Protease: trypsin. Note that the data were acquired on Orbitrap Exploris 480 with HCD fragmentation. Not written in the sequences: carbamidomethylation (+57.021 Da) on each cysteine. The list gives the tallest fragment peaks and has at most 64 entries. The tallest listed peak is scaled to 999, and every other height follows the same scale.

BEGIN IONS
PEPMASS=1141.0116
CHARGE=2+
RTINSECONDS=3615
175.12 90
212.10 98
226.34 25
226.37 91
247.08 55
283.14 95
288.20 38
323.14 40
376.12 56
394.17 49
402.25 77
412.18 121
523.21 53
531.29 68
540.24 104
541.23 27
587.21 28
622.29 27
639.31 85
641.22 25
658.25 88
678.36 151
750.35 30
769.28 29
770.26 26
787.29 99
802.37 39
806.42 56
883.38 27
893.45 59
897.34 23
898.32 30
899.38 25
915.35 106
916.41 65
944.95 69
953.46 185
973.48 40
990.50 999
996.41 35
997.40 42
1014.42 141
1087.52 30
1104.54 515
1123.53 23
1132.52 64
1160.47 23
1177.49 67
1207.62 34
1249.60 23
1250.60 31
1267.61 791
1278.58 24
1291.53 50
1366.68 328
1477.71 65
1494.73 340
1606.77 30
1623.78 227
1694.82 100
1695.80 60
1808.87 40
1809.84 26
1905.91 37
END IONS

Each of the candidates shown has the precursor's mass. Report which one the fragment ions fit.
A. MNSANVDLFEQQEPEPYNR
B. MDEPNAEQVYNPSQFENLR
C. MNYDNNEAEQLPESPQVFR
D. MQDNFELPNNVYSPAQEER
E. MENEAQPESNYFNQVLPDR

Chosen: B (MDEPNAEQVYNPSQFENLR). In terms of matched b and y ions, the counts are 1 for A, 26 for B, 1 for C, 1 for D and 1 for E.

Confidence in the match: confident, 99%
Annotation:
mz,ion
175.12,y1
288.20,y2
402.25,y3
531.29,y4
678.36,y5
806.42,y6
893.45,y7
990.50,y8
1104.54,y9
1267.61,y10
1366.68,y11
1494.73,y12
1623.78,y13
1694.82,y14
1808.87,y15
1905.91,y16
953.46,y16(2+)
247.08,b2
376.12,b3
587.21,b5
658.25,b6
787.29,b7
915.35,b8
1014.42,b9
1177.49,b10
1291.53,b11
973.48,y8-NH3
1087.52,y9-NH3
1249.60,y10-H2O
1477.71,y12-NH3
944.95,y16-NH3(2+)
641.22,b6-NH3
769.28,b7-H2O
770.26,b7-NH3
897.34,b8-H2O
898.32,b8-NH3
996.41,b9-H2O
997.40,b9-NH3
212.10,PN internal
283.14,PNA internal
412.18,EPNA internal
540.24,PNAEQ internal
639.31,PNAEQV internal